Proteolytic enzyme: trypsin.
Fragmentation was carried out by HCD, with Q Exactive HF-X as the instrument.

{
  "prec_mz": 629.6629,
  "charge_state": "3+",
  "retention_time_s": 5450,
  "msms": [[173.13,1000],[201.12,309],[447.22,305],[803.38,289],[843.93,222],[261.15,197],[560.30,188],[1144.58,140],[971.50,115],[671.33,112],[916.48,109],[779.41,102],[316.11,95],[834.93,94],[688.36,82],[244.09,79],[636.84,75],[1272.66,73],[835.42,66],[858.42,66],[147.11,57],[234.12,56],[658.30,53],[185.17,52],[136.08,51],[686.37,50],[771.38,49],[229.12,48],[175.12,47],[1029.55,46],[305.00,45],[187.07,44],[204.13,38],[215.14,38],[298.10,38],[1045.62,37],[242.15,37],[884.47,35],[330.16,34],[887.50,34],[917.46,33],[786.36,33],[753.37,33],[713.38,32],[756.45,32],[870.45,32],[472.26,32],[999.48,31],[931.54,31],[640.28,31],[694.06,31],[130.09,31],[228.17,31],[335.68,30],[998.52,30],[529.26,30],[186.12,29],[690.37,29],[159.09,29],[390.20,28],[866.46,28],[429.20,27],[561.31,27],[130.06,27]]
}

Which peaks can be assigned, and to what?
173.13 a_2
201.12 b_2
447.22 y_5
803.38 y_8
843.93 y_16(2+)
261.15 y_3
560.30 y_6
1144.58 y_11
971.50 b_9
671.33 y_7-NH3
916.48 y_9
779.41 y_15(2+)
316.11 int. EGE
688.36 y_7
244.09 int. DQ
636.84 y_12(2+)
835.42 y_16-NH3(2+)
858.42 b_8
147.11 y_1
686.37 y_13(2+)
229.12 int. EV
1029.55 y_10
187.07 int. EG
204.13 y_2
298.10 int. EGE-H2O
242.15 int. QL
330.16 b_3
786.36 y_8-NH3
130.09 y_1-NH3
228.17 int. VK
335.68 y_7-H2O(2+)
186.12 y_2-H2O
390.20 y_4
429.20 y_5-H2O

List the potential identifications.
SLEGEVKDLIDQLGEGGK
Assignment confidence: 0.99

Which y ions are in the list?
y1, y2, y3, y4, y5, y6, y7, y8, y9, y10, y11, y12, y13, y15 and y16.